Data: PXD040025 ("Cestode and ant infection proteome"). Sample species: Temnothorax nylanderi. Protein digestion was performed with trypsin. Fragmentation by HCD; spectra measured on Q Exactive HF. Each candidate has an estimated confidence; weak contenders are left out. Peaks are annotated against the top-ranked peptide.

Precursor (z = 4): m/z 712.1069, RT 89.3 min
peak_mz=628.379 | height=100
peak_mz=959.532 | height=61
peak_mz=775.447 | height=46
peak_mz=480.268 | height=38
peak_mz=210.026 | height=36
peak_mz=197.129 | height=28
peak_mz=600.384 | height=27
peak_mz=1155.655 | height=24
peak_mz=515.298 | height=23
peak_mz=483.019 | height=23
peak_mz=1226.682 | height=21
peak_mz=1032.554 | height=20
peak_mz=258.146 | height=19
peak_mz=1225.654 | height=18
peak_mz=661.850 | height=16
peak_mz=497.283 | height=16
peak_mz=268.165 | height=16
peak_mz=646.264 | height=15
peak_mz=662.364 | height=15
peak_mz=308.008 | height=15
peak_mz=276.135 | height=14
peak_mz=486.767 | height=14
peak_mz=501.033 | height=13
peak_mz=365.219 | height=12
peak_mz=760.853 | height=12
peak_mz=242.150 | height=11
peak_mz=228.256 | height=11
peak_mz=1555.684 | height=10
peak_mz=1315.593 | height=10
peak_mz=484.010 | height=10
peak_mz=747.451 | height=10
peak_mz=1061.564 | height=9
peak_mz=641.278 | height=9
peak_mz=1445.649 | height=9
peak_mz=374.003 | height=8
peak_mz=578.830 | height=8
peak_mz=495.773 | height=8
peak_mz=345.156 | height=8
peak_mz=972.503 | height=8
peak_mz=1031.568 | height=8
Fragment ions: 258.146 internal SAV | 486.767 b9-H2O++ | 495.773 b9++ | 497.283 b5-H2O | 515.298 b5 | 600.384 a6 | 628.379 b6 | 747.451 a7 | 775.447 b7 | 1061.564 b10 | 1315.593 y12
Sequence: RAVTSLFQSAVIQESGSTTHHEVDVF, 60%; none of these, 40%
Observed mass: 2844.398 Da